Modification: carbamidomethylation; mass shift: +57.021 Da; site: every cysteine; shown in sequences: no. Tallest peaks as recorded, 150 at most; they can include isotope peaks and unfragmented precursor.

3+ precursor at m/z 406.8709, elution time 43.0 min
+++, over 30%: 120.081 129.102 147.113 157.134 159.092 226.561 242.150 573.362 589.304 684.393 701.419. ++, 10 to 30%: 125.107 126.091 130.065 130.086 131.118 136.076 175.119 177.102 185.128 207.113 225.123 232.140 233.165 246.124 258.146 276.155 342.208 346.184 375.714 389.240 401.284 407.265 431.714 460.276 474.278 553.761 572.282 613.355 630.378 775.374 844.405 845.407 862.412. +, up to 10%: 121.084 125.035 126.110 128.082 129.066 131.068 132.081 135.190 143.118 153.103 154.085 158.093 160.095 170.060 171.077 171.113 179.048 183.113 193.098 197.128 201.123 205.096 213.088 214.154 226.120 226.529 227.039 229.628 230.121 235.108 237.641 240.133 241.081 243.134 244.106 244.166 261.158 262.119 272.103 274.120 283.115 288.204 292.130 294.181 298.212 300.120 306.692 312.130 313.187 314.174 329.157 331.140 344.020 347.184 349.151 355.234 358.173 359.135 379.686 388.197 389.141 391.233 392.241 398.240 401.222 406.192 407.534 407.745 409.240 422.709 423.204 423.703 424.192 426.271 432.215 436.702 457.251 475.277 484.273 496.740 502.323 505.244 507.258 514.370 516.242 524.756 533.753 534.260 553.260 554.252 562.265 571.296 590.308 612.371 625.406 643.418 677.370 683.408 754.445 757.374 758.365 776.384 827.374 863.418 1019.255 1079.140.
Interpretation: not identified
Precursor neutral mass: 1217.591 Da

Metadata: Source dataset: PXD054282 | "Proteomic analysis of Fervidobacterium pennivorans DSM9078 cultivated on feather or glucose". The sample material stems from Fervidobacterium pennivorans DSM 9078. Sample conditions: strain: DSM 9078; genome: CP003260. Enzyme used for proteolysis: trypsin. Run on Orbitrap Exploris 480.